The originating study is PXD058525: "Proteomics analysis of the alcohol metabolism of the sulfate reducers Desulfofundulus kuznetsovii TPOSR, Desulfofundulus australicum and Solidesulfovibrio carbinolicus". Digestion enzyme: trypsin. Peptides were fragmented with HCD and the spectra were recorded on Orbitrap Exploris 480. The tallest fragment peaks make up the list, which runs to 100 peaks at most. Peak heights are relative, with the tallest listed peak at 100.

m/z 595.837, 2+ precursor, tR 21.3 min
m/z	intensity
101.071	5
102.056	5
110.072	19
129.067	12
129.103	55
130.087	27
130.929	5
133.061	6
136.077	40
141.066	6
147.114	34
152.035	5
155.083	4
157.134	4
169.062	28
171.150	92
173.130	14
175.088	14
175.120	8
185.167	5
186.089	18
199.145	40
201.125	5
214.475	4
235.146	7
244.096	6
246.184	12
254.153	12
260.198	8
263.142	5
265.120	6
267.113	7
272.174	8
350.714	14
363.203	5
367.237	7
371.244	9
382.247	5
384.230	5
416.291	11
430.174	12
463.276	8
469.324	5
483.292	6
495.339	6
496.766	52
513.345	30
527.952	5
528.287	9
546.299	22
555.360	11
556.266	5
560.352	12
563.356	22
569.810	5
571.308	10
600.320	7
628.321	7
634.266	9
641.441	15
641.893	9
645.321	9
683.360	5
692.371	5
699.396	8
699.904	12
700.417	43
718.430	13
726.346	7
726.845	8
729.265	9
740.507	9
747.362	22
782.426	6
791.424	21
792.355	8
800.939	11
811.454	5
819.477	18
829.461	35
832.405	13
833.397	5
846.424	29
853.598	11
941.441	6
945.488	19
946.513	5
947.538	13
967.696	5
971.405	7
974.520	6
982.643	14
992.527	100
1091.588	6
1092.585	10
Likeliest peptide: VVYEHFGIVK (very strong)
PTMs: none | Share of listed intensity explained: 53% | Backbone bonds with an ion: 9 of 9 | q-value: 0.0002 | From protein: Glyceraldehyde-3-phosphate dehydrogenase (gap, A0A4P6HN12) | Location: 166-175 | Residues whose order the peaks leave open: none
Explained peaks:
- y8, 992.527
- a2, 171.150
- y1-H2O, 129.103
- y8²⁺, 496.766
- y6, 700.417
- imm. Y, 136.077
- b2, 199.145
- y7, 829.461
- y1, 147.114
- y1-NH3, 130.087
- y9²⁺, 546.299
- y5, 563.356
- b8, 945.488
- imm. H, 110.072
- y6²⁺, 350.714
- b7, 832.405
- internal-YEH, 430.174
- y2, 246.184
- y4, 416.291
- internal-EH, 267.113
- b5, 628.321
- internal-VY-CO, 235.146
- a5, 600.320
- y9, 1091.588
- y8-H2O, 974.520
- internal-VY, 263.142
- imm. E, 102.056
- y7-H2O, 811.454
Likely co-fragmented peptide: DQQTYAIVPR [z=2] - y1 175.120, b2 244.096, y2 272.174, y3 371.244, y6 718.430, y7 819.477, y8 947.538